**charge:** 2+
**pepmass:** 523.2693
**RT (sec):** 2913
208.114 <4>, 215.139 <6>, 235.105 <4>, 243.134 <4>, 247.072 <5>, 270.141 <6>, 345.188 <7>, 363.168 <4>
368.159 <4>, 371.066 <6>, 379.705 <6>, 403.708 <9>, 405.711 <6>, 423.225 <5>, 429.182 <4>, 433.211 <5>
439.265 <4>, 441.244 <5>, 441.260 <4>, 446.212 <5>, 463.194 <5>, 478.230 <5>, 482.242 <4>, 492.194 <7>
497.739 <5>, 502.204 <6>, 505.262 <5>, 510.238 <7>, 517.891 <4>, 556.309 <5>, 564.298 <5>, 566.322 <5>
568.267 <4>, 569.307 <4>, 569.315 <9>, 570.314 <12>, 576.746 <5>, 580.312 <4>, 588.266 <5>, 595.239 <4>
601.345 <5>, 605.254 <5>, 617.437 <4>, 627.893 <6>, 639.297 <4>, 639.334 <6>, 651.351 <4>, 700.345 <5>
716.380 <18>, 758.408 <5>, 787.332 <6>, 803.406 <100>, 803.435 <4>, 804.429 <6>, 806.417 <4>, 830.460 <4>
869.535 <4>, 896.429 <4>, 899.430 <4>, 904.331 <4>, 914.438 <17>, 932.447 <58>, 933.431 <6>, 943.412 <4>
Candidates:
  IESFQFFK 99%
Mods: none
Elemental formula: C52H72N10O13
Precursor mass error: -3.8 ppm
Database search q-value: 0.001
Source protein: Histidinol-phosphate aminotransferase (NEF87_004361, A0ABY6HZS0)
Location: 172-179
Protein's organism: Candidatus Lokiarchaeum
Order taken from the database: none
Labelled peaks:
441.244	y3 +FFK
569.307	y4 +Q
716.380	y5 +F
803.406	y6 +S
932.447	y7 +E
243.134	b2 +IE
899.430	b7
914.438	y7-18
588.266	b5-17
215.139	a2
235.105	int SF
363.168	int SFQ

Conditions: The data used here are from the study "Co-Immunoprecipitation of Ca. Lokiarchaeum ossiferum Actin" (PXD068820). The specimen is from Candidatus Lokiarchaeum ossiferum. The protease used was trypsin. Which instrument? timsTOF HT.